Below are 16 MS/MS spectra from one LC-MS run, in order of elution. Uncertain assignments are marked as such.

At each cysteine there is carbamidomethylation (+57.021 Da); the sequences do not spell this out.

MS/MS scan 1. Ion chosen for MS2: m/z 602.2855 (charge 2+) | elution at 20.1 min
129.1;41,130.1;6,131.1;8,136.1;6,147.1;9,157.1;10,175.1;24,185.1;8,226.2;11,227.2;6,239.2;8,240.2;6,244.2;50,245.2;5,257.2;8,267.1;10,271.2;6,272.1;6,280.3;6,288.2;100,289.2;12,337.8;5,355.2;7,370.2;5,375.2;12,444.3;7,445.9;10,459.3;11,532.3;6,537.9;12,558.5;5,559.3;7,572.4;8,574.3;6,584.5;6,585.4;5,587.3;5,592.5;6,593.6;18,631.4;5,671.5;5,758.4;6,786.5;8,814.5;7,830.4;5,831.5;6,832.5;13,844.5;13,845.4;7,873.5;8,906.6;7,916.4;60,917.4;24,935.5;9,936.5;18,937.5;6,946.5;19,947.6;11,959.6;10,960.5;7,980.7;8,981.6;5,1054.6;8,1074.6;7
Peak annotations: 129.1 y1-H2O, 147.1 y1, 226.2 b2-H2O, 244.2 b2, 355.2 b3-NH3, 532.3 b4, 537.9 y9++, 671.5 y6, 814.5 y7-NH3, 831.5 y7, 959.6 y8, 960.5 y8 isotope, 1074.6 y9
Possible identities:
1) KDKCTGHNDK via the M+1 peak [80%]

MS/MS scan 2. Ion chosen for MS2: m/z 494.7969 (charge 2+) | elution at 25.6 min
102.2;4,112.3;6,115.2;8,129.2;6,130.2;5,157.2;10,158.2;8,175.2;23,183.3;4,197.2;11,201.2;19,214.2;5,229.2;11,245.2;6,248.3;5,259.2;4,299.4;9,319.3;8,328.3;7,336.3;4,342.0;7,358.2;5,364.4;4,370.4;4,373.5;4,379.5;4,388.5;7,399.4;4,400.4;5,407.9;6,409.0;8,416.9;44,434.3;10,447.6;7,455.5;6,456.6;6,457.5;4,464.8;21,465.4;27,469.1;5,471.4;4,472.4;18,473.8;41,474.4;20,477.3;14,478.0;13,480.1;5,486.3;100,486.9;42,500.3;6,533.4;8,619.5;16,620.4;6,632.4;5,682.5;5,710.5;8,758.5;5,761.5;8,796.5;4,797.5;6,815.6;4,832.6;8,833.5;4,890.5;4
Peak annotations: 157.2 y1-H2O, 175.2 y1, 197.2 b2-NH3, 214.2 b2, 245.2 y2-NH3, 358.2 y3-NH3, 370.4 b3, 472.4 y4, 500.3 b4-NH3, 619.5 y5, 620.4 y5 isotope, 710.5 b6-NH3, 796.5 b7-H2O, 797.5 b7-NH3
Possible identities:
1) GRRFPLSR [85%]
Elemental formula: C43H73N17O10; Cleavages seen: 4 of 7

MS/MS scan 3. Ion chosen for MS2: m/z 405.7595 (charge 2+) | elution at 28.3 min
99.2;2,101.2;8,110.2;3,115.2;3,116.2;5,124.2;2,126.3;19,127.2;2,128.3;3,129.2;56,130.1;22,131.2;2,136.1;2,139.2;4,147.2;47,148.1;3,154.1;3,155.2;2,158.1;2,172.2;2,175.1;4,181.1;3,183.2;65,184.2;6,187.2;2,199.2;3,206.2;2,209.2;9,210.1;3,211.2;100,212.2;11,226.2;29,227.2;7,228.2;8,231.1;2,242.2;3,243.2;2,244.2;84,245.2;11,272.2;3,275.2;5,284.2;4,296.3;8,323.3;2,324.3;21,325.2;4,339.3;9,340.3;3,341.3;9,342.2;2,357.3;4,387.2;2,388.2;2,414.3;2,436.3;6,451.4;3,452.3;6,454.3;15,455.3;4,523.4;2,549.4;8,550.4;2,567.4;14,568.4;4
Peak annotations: none made
Possible identities: no peptide assigned

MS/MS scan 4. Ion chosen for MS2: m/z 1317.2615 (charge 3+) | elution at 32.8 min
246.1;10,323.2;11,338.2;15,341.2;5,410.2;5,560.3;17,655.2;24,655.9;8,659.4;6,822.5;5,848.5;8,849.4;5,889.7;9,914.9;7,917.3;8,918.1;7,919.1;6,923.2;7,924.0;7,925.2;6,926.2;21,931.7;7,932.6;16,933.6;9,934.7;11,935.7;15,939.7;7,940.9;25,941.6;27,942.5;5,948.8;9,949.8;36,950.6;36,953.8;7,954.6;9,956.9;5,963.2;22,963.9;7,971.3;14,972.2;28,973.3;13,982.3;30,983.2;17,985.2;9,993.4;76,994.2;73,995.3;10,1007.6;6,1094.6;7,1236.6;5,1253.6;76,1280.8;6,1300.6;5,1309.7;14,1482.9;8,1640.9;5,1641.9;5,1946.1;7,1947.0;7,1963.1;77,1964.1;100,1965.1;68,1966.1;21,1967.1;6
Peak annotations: none made
Possible identities: no reliable match

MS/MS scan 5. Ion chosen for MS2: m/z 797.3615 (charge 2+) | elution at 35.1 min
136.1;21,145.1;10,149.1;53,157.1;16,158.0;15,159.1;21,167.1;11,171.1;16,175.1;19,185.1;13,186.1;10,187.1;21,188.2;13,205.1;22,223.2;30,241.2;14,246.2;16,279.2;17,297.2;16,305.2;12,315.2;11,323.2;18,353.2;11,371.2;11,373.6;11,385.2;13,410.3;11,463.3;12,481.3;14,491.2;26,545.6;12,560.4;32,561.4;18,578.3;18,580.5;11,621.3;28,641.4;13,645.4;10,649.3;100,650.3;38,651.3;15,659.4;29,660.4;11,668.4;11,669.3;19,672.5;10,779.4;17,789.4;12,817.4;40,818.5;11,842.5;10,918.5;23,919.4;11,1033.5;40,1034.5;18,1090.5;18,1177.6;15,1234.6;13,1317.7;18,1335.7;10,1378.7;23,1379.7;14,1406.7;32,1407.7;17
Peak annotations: none made
Possible identities: no confident match

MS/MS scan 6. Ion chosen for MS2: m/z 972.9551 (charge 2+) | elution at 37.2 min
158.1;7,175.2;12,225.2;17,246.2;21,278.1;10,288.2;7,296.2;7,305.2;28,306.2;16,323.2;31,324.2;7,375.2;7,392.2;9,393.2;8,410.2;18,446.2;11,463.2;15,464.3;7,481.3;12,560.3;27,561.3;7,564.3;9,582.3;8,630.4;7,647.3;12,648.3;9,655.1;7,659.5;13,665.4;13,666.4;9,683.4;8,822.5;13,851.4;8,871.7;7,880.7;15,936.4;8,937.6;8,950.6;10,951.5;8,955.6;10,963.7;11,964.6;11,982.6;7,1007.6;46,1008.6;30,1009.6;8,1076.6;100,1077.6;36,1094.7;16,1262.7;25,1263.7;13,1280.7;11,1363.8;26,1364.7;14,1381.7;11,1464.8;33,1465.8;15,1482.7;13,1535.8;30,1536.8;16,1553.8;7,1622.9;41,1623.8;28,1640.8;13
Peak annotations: none made
Possible identities: not identified

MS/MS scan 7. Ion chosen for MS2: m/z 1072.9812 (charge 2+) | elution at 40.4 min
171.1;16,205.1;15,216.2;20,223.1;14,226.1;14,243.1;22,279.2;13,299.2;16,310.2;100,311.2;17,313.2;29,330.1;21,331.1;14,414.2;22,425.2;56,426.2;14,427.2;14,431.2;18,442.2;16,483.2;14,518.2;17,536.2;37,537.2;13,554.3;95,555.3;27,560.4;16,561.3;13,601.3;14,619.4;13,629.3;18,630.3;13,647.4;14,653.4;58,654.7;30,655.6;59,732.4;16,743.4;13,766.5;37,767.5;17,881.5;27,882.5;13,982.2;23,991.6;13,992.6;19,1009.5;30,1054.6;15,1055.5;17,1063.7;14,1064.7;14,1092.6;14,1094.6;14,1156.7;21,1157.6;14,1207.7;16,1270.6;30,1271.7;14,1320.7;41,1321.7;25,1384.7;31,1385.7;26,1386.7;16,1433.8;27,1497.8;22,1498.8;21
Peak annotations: none made
Possible identities: no confident match

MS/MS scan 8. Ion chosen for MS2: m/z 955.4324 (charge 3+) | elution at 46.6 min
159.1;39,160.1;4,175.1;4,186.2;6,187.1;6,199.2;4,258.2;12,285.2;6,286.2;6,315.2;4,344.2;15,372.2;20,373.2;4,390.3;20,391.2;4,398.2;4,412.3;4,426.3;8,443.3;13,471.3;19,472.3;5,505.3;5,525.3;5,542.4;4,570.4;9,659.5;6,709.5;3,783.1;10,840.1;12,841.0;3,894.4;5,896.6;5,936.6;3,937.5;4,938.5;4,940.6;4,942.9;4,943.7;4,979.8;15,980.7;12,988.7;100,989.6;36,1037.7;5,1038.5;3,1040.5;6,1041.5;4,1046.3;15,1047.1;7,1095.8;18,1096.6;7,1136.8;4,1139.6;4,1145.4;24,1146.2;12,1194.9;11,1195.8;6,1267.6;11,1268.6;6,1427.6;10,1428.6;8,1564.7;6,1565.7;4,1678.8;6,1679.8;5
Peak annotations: none made
Possible identities: unidentified

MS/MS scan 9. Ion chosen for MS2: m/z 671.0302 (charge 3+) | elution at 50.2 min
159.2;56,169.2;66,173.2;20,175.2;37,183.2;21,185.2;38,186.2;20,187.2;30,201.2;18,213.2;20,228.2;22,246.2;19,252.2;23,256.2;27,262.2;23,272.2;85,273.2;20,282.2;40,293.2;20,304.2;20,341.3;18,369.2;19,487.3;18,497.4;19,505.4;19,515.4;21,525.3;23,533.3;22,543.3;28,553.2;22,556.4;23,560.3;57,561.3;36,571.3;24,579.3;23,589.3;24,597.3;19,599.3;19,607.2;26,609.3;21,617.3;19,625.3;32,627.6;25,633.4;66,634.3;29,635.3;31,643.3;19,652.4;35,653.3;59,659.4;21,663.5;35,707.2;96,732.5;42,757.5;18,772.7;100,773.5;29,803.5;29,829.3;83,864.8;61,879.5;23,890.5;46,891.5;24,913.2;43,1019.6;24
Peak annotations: 159.2 a2, 175.2 y1, 187.2 b2, 201.2 y3++, 256.2 a3, 272.2 y2, 505.4 y8++, 553.2 y15+++, 599.3 b6, 607.2 b13++, 609.3 y17+++, 663.5 y12++ or b14++, 707.2 y13++, 757.5 b8, 772.7 y14++, 829.3 y15++, 864.8 y16++, 879.5 y7-NH3, 913.2 y17++
Possible identities:
1) VSPALMSAASSIPLREEPR [99%]
Elemental formula: C86H147N25O28S; Cleavages seen: 11 of 18

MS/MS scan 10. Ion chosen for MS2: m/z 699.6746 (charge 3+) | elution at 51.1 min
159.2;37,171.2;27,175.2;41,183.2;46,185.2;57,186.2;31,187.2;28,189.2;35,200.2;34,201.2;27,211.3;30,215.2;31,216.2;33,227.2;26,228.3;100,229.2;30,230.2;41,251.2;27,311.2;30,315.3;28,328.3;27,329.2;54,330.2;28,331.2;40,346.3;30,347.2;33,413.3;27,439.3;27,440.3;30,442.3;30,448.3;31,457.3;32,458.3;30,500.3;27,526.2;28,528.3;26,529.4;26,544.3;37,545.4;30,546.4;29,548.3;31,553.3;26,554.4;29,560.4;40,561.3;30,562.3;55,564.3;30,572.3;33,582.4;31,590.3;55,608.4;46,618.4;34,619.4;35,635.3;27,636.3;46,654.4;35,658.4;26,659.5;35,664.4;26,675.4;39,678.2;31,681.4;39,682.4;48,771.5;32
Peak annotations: none made
Possible identities: no confident match

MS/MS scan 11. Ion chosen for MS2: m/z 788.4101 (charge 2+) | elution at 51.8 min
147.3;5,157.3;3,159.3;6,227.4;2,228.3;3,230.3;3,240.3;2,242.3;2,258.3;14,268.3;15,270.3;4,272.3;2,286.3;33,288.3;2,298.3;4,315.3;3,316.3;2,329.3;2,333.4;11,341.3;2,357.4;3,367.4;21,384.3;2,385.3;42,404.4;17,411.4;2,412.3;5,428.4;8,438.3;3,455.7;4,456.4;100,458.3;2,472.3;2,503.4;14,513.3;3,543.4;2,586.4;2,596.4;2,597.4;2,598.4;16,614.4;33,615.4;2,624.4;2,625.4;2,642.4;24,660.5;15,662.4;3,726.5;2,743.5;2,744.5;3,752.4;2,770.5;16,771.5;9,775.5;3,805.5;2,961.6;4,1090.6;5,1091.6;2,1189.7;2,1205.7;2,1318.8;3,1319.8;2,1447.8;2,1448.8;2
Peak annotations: 157.3 y1-H2O, 159.3 imm W, 230.3 a2, 258.3 b2, 357.4 y3-H2O, 597.4 b5-H2O, 598.4 b5-NH3, 662.4 y6, 775.5 y7, 961.6 y8, 1090.6 y9, 1091.6 y9 isotope, 1189.7 y10, 1318.8 y11, 1319.8 y11 isotope, 1447.8 y12, 1448.8 y12 isotope
Possible identities:
1) KEEVEWLASELSR [85%]
Elemental formula: C69H110N18O24; Cleavages seen: 7 of 12

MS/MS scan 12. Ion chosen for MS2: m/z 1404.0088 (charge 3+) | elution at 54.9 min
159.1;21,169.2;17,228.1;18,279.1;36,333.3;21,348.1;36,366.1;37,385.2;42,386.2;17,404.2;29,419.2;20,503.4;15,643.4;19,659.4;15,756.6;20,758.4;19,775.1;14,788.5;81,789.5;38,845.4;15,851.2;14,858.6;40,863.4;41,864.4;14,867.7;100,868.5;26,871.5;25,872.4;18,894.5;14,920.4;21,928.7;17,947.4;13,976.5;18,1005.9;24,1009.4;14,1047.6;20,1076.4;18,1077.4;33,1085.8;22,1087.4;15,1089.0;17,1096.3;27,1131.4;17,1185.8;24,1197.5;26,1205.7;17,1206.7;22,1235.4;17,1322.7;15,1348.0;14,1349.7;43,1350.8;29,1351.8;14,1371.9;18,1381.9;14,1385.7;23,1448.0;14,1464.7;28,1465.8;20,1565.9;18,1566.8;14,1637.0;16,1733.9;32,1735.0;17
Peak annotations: none made
Possible identities: no reliable match

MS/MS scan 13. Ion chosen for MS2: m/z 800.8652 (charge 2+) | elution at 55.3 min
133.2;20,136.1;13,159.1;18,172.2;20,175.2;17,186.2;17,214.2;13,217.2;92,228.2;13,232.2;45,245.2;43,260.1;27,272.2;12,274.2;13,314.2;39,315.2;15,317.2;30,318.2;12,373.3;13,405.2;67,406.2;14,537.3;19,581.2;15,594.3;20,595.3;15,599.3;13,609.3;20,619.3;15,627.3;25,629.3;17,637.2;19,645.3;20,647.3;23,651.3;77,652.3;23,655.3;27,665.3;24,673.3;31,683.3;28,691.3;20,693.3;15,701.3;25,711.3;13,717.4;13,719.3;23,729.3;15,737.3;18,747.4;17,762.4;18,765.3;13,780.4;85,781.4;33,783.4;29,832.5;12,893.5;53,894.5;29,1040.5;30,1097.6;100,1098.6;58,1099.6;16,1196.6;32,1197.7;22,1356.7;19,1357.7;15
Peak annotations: 136.1 imm Y, 175.2 y1, 186.2 a2, 214.2 b2, 405.2 y3, 406.2 y3 isotope, 665.3 y5-H2O, 683.3 y5, 762.4 y6-H2O, 780.4 y6, 781.4 y6 isotope, 1196.6 b10, 1197.7 b10 isotope
Possible identities:
1) NVTPFFDPYDTER [50%]

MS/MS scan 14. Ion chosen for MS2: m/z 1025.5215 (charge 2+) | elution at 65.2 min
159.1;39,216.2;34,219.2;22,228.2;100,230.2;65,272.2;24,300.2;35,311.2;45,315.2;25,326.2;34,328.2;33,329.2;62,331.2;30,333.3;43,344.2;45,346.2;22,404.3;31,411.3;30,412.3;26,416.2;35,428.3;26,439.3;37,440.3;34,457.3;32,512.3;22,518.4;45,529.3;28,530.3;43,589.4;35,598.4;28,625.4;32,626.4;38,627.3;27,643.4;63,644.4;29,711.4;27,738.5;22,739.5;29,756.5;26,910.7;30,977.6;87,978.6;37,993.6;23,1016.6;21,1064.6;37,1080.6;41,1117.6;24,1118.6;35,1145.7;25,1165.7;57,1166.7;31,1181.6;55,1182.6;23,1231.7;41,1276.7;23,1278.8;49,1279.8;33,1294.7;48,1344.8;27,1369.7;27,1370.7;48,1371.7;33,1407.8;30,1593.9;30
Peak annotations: none made
Possible identities: no peptide assigned

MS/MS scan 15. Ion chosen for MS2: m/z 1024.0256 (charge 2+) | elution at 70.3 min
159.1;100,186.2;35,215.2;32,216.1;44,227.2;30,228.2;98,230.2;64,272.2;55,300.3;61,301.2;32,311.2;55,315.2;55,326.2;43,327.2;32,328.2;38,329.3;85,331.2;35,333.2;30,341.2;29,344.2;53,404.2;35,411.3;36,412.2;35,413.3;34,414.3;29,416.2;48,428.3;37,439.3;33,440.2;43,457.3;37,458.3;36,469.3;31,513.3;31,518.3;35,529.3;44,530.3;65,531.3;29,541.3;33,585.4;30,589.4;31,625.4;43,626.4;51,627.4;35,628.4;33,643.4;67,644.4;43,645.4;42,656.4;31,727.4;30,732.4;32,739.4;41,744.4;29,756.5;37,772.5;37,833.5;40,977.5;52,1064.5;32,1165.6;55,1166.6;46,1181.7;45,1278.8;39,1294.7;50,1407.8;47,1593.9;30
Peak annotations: none made
Possible identities: unidentified

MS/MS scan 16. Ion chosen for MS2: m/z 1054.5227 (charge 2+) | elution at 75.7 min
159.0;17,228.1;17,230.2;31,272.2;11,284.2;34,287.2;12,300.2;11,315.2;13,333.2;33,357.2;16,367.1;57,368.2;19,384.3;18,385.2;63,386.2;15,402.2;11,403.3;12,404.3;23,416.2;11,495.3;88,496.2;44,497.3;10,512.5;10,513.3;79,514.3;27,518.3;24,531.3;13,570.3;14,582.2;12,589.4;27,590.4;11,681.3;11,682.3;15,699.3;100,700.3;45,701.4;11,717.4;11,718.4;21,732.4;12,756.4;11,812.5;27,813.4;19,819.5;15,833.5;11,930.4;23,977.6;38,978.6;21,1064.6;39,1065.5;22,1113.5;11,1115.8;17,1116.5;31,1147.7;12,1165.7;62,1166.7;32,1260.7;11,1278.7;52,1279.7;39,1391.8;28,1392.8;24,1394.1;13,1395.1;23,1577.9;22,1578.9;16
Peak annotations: none made
Possible identities: unidentified

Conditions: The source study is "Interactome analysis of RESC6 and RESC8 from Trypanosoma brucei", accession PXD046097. This one is from Trypanosoma brucei. Biotin labelling (100 µM, 20 min), mitochondrial isolation, streptavidin bead pulldown, SDS-aided on-bead precipitation and trypsin digestion; nano-LC on a 65 cm CSH C18 column, Orbitrap Fusion Lumos, DDA with HCD and ion trap MS2. The digest was prepared with trypsin. Which instrument and fragmentation? Orbitrap Fusion Lumos and HCD. The fragment scans are low resolution (about ±0.5 m/z).